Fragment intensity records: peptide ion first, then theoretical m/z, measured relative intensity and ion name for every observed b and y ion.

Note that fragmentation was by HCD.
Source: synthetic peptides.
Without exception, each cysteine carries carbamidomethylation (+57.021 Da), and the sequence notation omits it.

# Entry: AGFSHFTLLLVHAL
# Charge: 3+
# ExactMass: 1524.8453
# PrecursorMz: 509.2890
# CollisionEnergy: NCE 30
No.       mass      Int.      assignment
=======================================
1         129.0659  22        b2
2         132.1019  10        y1
3         203.1390  5         y2
4         276.1343  2         b3
5         276.6788  10        y5^2
6         324.1505  1         b6^2
7         333.2209  8         y6^2
8         340.1979  100       y3
9         374.6743  5         b7^2
10        431.2163  2         b8^2
11        439.2664  50        y4
12        500.2252  9         b5
13        552.3504  69        y5
14        582.3504  14        y10^2
15        625.8664  10        y11^2
16        647.2936  11        b6
17        662.3641  10        b12^2
18        665.4344  40        y6
19        699.4006  14        y12^2
20        727.9114  38        y13^2
21        748.3413  36        b7
22        778.5186  8         y7
23        861.4254  35        b8
24        879.5662  9         y8
25        974.5094  10        b9
26        1026.6346 8         y9
27        1087.5935 2         b10
$$$$

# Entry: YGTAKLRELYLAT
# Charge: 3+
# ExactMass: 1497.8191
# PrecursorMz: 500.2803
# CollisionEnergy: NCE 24
No.       mass      Int.      assignment
=======================================
1         120.0655  100       y1
2         191.1026  23        y2
3         221.0921  10        b2
4         322.1397  8         b3
5         393.1768  4         b4
6         516.7955  8         b9^2
7         580.3341  6         y5
8         598.3271  54        b10^2
9         634.3559  15        b6
10        654.8691  90        b11^2
11        668.3852  6         y12^2
12        690.3877  83        b12^2
13        1195.6470 2         b10
$$$$

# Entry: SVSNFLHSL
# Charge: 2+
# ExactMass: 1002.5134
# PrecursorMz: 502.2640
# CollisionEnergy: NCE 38
No.       mass      Int.      assignment
=======================================
1         110.0706  92        imm. H
2         132.1019  11        y1
3         187.1077  52        b2
4         219.1339  14        y2
5         274.1397  5         b3
6         356.1928  100       y3
7         469.2769  15        y4
8         616.3453  10        y5
9         730.3882  4         y6
10        817.4203  19        y7
$$$$

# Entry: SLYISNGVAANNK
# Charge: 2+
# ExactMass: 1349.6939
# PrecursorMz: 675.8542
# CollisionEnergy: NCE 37
No.       mass      Int.      assignment
=======================================
1         147.1128  12        y1
2         201.1234  100       b2
3         261.1557  29        y2
4         364.1867  63        b3
5         375.1987  39        y3
6         446.2358  44        y4
7         517.2729  71        y5
8         616.3413  10        y6
9         673.3628  34        y7
10        787.4057  17        y8
11        874.4377  78        y9
12        987.5218  24        y10
13        1150.5851 12        y11
$$$$

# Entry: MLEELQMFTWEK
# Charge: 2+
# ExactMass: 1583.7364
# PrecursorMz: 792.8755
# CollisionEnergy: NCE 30
No.       mass      Int.      assignment
=======================================
1         147.1128  25        y1
2         245.1318  87        b2
3         276.1554  11        y2
4         374.1744  46        b3
5         462.2347  46        y3
6         503.2170  34        b4
7         563.2824  60        y4
8         710.3508  57        y5
9         841.3913  70        y6
10        969.4499  79        y7
11        1022.4686 7         b8
12        1082.5339 65        y8
13        1211.5765 54        y9
14        1340.6191 100       y10
$$$$

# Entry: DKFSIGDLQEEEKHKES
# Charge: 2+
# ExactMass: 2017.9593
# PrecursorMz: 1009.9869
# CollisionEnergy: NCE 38
No.       mass      Int.      assignment
=======================================
1         244.1292  87        b2
2         363.1874  63        y3
3         391.1976  100       b3
4         478.2296  41        b4
5         500.2463  69        y4
6         591.3137  13        b5
7         628.3413  32        y5
8         648.3351  9         b6
9         714.8337  6         y12^2
10        757.3839  15        y6
11        763.3621  25        b7
12        771.3757  5         y13^2
13        886.4265  14        y7
14        1015.4691 9         y8
15        1143.5277 8         y9
16        1256.6117 14        y10
17        1428.6602 16        y12
$$$$

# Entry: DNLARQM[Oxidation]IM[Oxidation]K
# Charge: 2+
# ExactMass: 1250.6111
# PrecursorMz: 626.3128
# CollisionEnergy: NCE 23
No.       mass      Int.      assignment
=======================================
1         147.1128  14        y1
2         230.0771  10        b2
3         294.1482  21        y2
4         343.1612  5         b3
5         407.2323  6         y3
6         479.7424  5         b8^2
7         511.7779  5         y8^2
8         553.2601  17        b9^2
9         568.7994  100       y9^2
10        570.2994  4         b5
11        698.3580  4         b6
12        838.4274  4         y6
13        845.3934  6         b7
14        909.4645  5         y7
15        958.4775  18        b8
16        1105.5128 12        b9
$$$$

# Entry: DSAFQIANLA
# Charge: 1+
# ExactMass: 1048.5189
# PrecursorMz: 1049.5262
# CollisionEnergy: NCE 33
No.       mass      Int.      assignment
=======================================
1         203.0663  7         b2
2         203.1390  4         y2
3         274.1034  84        b3
4         317.1819  4         y3
5         388.2191  1         y4
6         421.1718  100       b4
7         501.3031  3         y5
8         549.2303  71        b5
9         662.3144  38        b6
10        733.3515  18        b7
11        847.3945  6         b8
12        960.4785  15        b9
$$$$